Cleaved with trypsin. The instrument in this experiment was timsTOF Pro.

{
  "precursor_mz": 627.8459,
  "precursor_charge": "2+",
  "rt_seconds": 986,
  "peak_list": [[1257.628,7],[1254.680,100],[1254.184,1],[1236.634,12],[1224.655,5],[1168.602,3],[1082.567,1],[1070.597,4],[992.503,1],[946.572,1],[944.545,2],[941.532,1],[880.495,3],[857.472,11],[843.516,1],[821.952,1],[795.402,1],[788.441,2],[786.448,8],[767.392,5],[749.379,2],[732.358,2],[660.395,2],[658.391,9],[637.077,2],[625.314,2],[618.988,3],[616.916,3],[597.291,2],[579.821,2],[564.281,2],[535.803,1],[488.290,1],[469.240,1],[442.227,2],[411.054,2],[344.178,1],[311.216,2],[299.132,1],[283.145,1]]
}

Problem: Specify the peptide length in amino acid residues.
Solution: 12 residues long.

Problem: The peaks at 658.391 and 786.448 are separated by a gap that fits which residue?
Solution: Gap of 128.057 observed, consistent with residue mass 128.059 for glutamine (Q).

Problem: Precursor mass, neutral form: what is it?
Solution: Evaluating 2 × (m/z − 1.00728) gives 1253.677 Da.

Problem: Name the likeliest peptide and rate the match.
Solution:
* PSNVAQAVIEAR - confident, 99%

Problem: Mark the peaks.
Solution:
- y4, 488.290
- y6, 658.391
- y7, 786.448
- y8, 857.472
- y10, 1070.597
- y10²⁺, 535.803
- b3, 299.132
- b5, 469.240
- b6, 597.291
- b8, 767.392
- b9, 880.495
- b10-NH3, 992.503
- p, 1254.680

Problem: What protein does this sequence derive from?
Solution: Elongation factor G (fusA, P0A6N0), residues 691 to 702.

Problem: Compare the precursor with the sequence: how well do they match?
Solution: Calculation gives m/z 627.8437, hence an error of +3.5 ppm.

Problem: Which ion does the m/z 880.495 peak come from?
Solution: What appears at m/z 880.495 is b9, namely the first 9 residues (PSNVAQAVI), charge 1+.

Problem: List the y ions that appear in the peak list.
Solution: y4, y6, y7, y8 and y10.